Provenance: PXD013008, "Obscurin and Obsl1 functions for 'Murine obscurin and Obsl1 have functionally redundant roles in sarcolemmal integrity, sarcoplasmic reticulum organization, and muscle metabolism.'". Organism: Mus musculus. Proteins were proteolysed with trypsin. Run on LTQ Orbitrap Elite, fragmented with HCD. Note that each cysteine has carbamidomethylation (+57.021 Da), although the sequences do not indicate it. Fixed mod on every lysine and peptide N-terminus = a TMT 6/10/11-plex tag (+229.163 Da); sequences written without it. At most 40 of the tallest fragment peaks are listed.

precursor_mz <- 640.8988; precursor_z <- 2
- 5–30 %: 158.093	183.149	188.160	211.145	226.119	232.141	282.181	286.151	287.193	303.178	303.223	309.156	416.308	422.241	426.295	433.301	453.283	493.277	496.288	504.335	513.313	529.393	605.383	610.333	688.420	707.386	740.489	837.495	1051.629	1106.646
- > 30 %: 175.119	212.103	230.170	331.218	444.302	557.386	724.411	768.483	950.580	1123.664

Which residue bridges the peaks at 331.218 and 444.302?
Taking the difference yields 113.084, in agreement with leucine or isoleucine (L/I), residue mass 113.084.

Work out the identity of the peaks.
[(158.093, "y(1)-NH3"), (175.119, "y(1)"), (183.149, "int(IP-CO)"), (211.145, "int(IP)"), (212.103, "int(PN)"), (230.170, "tag ion"), (232.141, "y(2)"), (282.181, "int(PLA)"), (286.151, "y(3)-NH3"), (303.178, "y(3)"), (303.223, "a(1)"), (309.156, "int(PNP)"), (331.218, "b(1)"), (416.308, "a(2)"), (422.241, "int(IPNP)"), (426.295, "b(2)-H2O"), (444.302, "b(2)"), (493.277, "int(PNPLA)"), (496.288, "y(5)-NH3"), (513.313, "y(5)"), (529.393, "a(3)"), (557.386, "b(3)"), (610.333, "y(6)-NH3"), (707.386, "y(7)-NH3"), (724.411, "y(7)"), (740.489, "a(5)"), (768.483, "b(5)"), (837.495, "y(8)"), (950.580, "y(9)")]

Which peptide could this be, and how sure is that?
TIIPNPLAGR
Conf.: confident, 99%

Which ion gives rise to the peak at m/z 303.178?
The peak at m/z 303.178 is assigned to y(3), which represents the last 3 residues (AGR), charge 1+.

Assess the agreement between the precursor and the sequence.
Error +1.2 ppm vs. calculated m/z 640.8980.

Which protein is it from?
Histidine-rich calcium-binding protein (Hrc, Q9WVE4), residues 624 to 633.

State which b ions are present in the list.
b1, b2, b3 and b5.